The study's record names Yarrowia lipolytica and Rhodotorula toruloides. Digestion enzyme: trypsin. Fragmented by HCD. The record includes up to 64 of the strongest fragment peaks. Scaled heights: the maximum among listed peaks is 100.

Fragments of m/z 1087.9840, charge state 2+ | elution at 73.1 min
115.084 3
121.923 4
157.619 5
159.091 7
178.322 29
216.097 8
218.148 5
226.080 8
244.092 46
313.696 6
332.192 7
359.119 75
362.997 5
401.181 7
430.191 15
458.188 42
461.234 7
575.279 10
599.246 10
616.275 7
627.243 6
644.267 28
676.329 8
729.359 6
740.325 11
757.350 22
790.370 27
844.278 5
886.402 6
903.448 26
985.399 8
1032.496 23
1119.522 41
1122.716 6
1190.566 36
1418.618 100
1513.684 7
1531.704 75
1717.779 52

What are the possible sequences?
NEDVWLC[Nethylmaleimide]ASELNTNENAK (0.99)

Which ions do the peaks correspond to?
m/z 218.148: y2
m/z 332.192: y3
m/z 461.234: y4
m/z 575.279: y5
m/z 676.329: y6
m/z 790.370: y7
m/z 903.448: y8
m/z 1032.496: y9
m/z 1119.522: y10
m/z 1190.566: y11
m/z 1418.618: y12
m/z 1531.704: y13
m/z 1717.779: y14
m/z 244.092: b2
m/z 359.119: b3
m/z 458.188: b4
m/z 644.267: b5
m/z 757.350: b6
m/z 985.399: b7
m/z 1513.684: y13-H2O
m/z 226.080: b2-H2O
m/z 627.243: b5-NH3
m/z 740.325: b6-NH3
m/z 216.097: a2
m/z 430.191: a4
m/z 616.275: a5
m/z 729.359: a6
m/z 401.181: internal DVW
m/z 159.091: imm W

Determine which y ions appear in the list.
y2, y3, y4, y5, y6, y7, y8, y9, y10, y11, y12, y13 and y14.

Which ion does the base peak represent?
Peak m/z 1418.618 -> y12: the last 12 residues (CASELNTNENAK), charge 1+.